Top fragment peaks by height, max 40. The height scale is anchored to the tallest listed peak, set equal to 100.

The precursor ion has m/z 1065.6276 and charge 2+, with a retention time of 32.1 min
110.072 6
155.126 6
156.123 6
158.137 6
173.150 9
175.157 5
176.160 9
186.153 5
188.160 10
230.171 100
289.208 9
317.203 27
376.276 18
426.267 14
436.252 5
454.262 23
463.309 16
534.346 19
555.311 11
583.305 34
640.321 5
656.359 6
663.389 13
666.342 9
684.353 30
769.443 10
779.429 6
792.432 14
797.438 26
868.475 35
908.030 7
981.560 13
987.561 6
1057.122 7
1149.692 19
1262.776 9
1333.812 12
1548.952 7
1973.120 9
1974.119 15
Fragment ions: 376.276: y1 +K(+229.16), 463.309: y2 +S, 534.346: y3 +A, 663.389: y4 +E, 792.432: y5 +E, 1149.692: y6 +K(+229.16), 1262.776: y7 +I, 1333.812: y8 +A, 317.203: b1 +(+229.16)-S, 454.262: b2 +H, 583.305: b3 +E, 684.353: b4 +T, 797.438: b5 +L, 868.475: b6 +A, 981.560: b7 +I, 436.252: b2-18, 666.342: b4-18, 779.429: b5-18, 289.208: a1, 426.267: a2, 555.311: a3, 656.359: a4, 769.443: a5, 1057.122: parent-17^2, 110.072: immonium H, 230.171: tag ion
Possible sequences: {"(+229.16)-SHETLAIK(+229.16)EEASK(+229.16)": "99%"}
Elemental formula: C85[13C]12H163N20[15N]3O29; Error: +5.0 ppm; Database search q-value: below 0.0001; Source protein: Titin (Ttn, A2ASS6); Location: 34778-34790; Organism: Mus musculus; Neutral mass: 2129.241 Da

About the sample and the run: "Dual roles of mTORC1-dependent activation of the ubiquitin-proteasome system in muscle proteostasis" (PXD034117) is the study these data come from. Taxonomy: Mus musculus. The sample: material: skeletal muscle. The peptides result from digestion with trypsin. MS instrument: Q Exactive HF.